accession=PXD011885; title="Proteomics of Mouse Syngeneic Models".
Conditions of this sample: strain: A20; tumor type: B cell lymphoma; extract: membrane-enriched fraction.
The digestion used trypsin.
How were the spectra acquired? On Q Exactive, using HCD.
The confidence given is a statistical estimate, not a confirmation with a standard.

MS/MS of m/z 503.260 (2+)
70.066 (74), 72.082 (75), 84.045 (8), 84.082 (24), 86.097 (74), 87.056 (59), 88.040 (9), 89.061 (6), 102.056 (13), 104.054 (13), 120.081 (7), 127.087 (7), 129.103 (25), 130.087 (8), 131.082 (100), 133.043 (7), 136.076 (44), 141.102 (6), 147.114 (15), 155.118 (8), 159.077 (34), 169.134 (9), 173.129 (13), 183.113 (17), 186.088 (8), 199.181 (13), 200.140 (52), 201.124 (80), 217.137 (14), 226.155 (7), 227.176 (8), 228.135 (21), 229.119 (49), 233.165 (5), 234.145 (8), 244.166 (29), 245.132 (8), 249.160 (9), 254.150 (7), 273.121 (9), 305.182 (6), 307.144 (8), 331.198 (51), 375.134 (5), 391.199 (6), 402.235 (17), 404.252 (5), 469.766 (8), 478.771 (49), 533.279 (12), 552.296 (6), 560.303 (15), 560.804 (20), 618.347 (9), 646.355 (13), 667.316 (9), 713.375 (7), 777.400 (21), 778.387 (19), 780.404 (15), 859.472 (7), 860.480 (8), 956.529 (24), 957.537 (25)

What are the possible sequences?
VEMLMAPSK [firm, 99%]

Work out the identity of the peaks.
immonium P (70.066) | immonium V (72.082) | immonium E-H2O (84.045) | immonium K-NH3 (84.082) | immonium L/I (86.097) | immonium E (102.056) | immonium M (104.054) | y1-H2O (129.103) | y1-NH3 (130.087) | y1 (147.114) | a2 (201.124) | b2 (229.119) | y2 (234.145) | y3 (331.198) | y4 (402.235) | y5 (533.279) | y6 (646.355) | y7 (777.400)

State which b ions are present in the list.
b2.

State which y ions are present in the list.
y1, y2, y3, y4, y5, y6 and y7.

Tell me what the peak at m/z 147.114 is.
m/z 147.114: y1, the last residue (K), charge 1+.

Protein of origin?
Kinectin (Ktn1, Q61595), residues 183 to 191.